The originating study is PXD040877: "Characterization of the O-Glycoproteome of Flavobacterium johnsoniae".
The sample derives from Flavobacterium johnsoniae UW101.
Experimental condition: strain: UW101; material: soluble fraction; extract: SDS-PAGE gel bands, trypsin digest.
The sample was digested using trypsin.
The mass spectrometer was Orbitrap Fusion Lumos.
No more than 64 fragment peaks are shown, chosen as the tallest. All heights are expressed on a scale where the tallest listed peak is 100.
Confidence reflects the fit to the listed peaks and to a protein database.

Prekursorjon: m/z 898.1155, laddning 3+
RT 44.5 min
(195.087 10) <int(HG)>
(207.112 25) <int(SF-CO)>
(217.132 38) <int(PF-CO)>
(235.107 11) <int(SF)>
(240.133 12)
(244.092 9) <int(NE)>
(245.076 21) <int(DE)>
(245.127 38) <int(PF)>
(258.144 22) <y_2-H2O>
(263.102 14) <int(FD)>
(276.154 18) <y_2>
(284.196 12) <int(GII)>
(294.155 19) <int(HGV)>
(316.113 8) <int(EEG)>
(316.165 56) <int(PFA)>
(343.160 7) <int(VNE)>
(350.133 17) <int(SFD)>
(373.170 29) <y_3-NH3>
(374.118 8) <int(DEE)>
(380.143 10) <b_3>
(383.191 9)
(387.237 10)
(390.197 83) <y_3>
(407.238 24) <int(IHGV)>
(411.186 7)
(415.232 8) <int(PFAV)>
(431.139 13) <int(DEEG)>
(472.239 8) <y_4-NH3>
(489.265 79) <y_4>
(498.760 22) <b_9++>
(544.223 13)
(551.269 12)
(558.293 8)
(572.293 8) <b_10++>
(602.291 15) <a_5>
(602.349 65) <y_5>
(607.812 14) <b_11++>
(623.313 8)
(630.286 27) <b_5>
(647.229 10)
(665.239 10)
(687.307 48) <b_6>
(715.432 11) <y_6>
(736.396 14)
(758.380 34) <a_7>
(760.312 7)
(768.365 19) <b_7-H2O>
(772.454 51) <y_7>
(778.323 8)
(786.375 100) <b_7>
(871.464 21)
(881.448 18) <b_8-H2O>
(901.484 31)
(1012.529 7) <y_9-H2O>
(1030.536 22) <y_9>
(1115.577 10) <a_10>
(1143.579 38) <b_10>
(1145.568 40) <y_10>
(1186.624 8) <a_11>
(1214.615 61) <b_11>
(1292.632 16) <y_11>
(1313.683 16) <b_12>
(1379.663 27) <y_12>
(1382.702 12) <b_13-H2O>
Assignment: YDTIHGVLPFAVSFDEEGIIVNEK [near certain]
PTMs: none
Calculated mass: 2691.3432 Da
Error: -6.9 ppm
Share of listed intensity explained: 88%
Protein: Glyceraldehyde-3-phosphate dehydrogenase, type I (Fjoh_0228, A5FNG0)
Location: 47-70
Protein's organism: Flavobacterium johnsoniae